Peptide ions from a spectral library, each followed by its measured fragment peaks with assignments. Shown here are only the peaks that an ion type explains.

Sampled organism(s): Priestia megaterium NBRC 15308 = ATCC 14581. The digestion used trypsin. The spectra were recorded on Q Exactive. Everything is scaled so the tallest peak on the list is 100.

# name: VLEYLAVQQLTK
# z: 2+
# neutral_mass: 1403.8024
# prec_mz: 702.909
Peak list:
mz = 102.055 int = 7 id = imm E
mz = 129.102 int = 20 id = y1-18
mz = 130.087 int = 16 id = y1-17
mz = 136.076 int = 42 id = imm Y
mz = 147.112 int = 16 id = y1
mz = 185.165 int = 100 id = a2
mz = 213.160 int = 59 id = b2
mz = 215.139 int = 7 id = LT internal
mz = 230.150 int = 8 id = y2-18
mz = 243.134 int = 21 id = LE internal
mz = 248.161 int = 15 id = y2
mz = 265.118 int = 9 id = EY-28 internal
mz = 277.155 int = 9 id = YL internal
mz = 293.113 int = 9 id = EY internal
mz = 342.202 int = 14 id = b3
mz = 356.192 int = 7 id = VQQ internal
mz = 361.244 int = 8 id = y3
mz = 388.186 int = 13 id = LEY-18 internal
mz = 406.197 int = 16 id = LEY internal
mz = 489.302 int = 7 id = y4
mz = 599.350 int = 7 id = y5-18
mz = 600.337 int = 9 id = b5-18
mz = 716.426 int = 14 id = y6
mz = 787.465 int = 28 id = y7
$$$$
Confidence: very strong, 99%

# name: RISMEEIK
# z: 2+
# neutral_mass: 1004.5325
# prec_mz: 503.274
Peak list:
mz = 84.045 int = 14 id = imm E-18
mz = 84.081 int = 100 id = imm K-17
mz = 86.097 int = 78 id = imm L/I
mz = 102.055 int = 23 id = imm E
mz = 129.102 int = 76 id = y1-18
mz = 130.086 int = 84 id = y1-17
mz = 147.113 int = 74 id = y1
mz = 242.185 int = 6 id = y2-18
mz = 260.197 int = 27 id = y2
mz = 371.228 int = 4 id = y3-18
mz = 460.269 int = 5 id = a4
mz = 488.264 int = 14 id = b4
mz = 589.312 int = 10 id = a5
mz = 600.278 int = 4 id = b5-17
mz = 617.307 int = 32 id = b5
mz = 718.354 int = 27 id = a6
mz = 729.324 int = 5 id = b6-17
mz = 746.349 int = 53 id = b6
mz = 1005.533 int = 9 id = prec
$$$$
Confidence: very strong, 99%

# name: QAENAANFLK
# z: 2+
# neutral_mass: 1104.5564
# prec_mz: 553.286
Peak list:
mz = 84.045 int = 40 id = imm E-18
mz = 84.081 int = 63 id = imm K-17
mz = 86.097 int = 100 id = imm L/I
mz = 87.056 int = 12 id = imm N
mz = 101.071 int = 13 id = a1
mz = 102.055 int = 33 id = imm E
mz = 120.081 int = 75 id = imm F
mz = 129.102 int = 52 id = y1-18
mz = 130.086 int = 49 id = y1-17
mz = 147.113 int = 51 id = y1
mz = 158.093 int = 12 id = NA-28 internal
mz = 172.108 int = 20 id = a2
mz = 182.092 int = 24 id = b2-18
mz = 183.077 int = 29 id = b2-17
mz = 186.088 int = 10 id = NA internal
mz = 200.103 int = 10 id = b2
mz = 260.197 int = 16 id = y2
mz = 333.154 int = 8 id = ANF internal
mz = 496.214 int = 7 id = b5-18
mz = 497.196 int = 7 id = b5-17
mz = 521.305 int = 13 id = y4
mz = 592.344 int = 9 id = y5
mz = 681.293 int = 26 id = b7-18
$$$$
Confidence: very strong, 99%

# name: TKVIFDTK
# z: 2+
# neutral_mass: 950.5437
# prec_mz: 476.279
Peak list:
mz = 72.081 int = 7 id = imm V
mz = 74.061 int = 3 id = a1
mz = 84.081 int = 39 id = imm K-17
mz = 86.097 int = 19 id = imm L/I
mz = 101.108 int = 2 id = imm K
mz = 120.081 int = 5 id = imm F
mz = 129.102 int = 100 id = y1-18
mz = 130.086 int = 7 id = y1-17
mz = 147.113 int = 10 id = y1
mz = 212.139 int = 6 id = b2-18
mz = 213.123 int = 2 id = b2-17
mz = 230.150 int = 14 id = b2
mz = 248.160 int = 18 id = y2
mz = 311.209 int = 2 id = b3-18
mz = 329.217 int = 4 id = b3
mz = 363.188 int = 2 id = y3
mz = 510.258 int = 3 id = y4
mz = 623.342 int = 2 id = y5
mz = 722.405 int = 4 id = y6
$$$$
Confidence: very strong, 99%

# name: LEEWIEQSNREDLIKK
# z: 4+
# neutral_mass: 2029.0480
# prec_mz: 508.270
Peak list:
mz = 147.113 int = 50 id = y1
mz = 159.091 int = 46 id = imm W
mz = 215.139 int = 100 id = a2
mz = 243.134 int = 93 id = b2
mz = 257.197 int = 20 id = y2-18
mz = 275.207 int = 46 id = y2
mz = 372.176 int = 43 id = b3
mz = 501.375 int = 16 id = y4
mz = 530.263 int = 16 id = a4
mz = 558.256 int = 23 id = b4
mz = 1102.616 int = 31 id = y9
mz = 1213.653 int = 25 id = y10-17
mz = 1341.699 int = 31 id = y11-18
mz = 1359.721 int = 24 id = y11
$$$$
Confidence: very strong, 99%